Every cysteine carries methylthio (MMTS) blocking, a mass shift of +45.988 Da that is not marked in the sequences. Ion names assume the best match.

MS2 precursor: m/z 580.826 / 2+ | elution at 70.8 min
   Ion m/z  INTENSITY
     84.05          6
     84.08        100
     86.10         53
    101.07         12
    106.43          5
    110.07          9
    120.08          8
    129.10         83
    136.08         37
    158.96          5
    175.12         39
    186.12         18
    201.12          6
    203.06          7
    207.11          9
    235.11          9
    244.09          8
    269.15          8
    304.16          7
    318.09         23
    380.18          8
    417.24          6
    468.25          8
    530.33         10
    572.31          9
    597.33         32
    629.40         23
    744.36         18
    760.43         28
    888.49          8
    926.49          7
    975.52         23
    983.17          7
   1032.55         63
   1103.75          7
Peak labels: imm E-H2O (84.05); imm K-NH3 (84.08); imm L/I (86.10); imm Q (101.07); y1+ (175.12); b2+ (186.12); y2+ (304.16); y3+ (417.24); y4+ (530.33); parent-NH3++ (572.31); y5+ (629.40); y6+ (760.43); y7+ (888.49); y8+ (975.52); y9+ (1032.55)
Proposed peptides:
1) KGSQMVLLER (99%)
Mods: none; Molecular formula: C49H89N15O15S; Monoisotopic mass: 1159.6383 Da; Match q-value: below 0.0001; Observed mass: 1159.637 Da

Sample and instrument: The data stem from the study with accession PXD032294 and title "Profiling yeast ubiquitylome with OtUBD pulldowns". Sample from Saccharomyces cerevisiae. Sample details: material: whole cell lysate, affinity pulldown eluate; medium: YPD; time: mid-exponential phase. Peptides were generated by digestion with trypsin. The measurements were made on Q Exactive.